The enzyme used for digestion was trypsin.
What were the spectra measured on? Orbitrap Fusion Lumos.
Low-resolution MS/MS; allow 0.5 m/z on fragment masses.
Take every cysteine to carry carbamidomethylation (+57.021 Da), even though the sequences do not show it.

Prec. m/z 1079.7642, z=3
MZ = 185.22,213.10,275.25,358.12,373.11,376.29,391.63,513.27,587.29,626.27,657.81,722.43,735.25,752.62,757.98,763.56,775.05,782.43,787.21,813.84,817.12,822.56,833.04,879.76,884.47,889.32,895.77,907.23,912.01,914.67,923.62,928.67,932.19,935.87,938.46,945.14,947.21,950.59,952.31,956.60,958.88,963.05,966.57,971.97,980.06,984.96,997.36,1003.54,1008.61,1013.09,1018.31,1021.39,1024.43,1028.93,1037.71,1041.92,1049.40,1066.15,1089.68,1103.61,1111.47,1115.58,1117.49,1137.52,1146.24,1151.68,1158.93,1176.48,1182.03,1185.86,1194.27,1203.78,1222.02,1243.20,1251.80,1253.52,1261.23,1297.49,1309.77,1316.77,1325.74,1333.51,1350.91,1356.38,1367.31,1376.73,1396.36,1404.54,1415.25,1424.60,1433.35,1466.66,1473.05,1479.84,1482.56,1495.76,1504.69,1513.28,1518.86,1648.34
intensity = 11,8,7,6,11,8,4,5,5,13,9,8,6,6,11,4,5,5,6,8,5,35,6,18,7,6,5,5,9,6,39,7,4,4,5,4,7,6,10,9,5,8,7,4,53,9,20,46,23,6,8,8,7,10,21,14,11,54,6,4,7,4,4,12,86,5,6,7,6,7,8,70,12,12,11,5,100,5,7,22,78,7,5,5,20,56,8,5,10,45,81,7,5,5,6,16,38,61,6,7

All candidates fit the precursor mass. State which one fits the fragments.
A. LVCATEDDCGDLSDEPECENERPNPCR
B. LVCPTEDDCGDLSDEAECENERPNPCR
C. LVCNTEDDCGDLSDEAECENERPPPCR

Candidate C.

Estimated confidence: almost certain, 99%
Annotated peaks: {"a2": 185.22, "b2": 213.10, "b3": 373.11, "y8^2": 513.27, "y5": 626.27, "y10^2": 657.81, "y11^2": 722.43, "y12^2": 757.98, "y6": 782.43, "y13^2": 822.56, "y14^2": 879.76, "y15^2": 923.62, "y16^2": 980.06, "y8-17": 1008.61, "y17-17^2 or y17-18^2": 1028.93, "y17^2": 1037.71, "y18^2": 1066.15, "y9-17 or y19-17^2": 1137.52, "y19^2": 1146.24, "y20^2": 1203.78, "y21^2": 1261.23, "y22-18^2": 1316.77, "y22^2": 1325.74, "y23-18^2": 1367.31, "y24^2": 1433.35, "y25^2": 1513.28}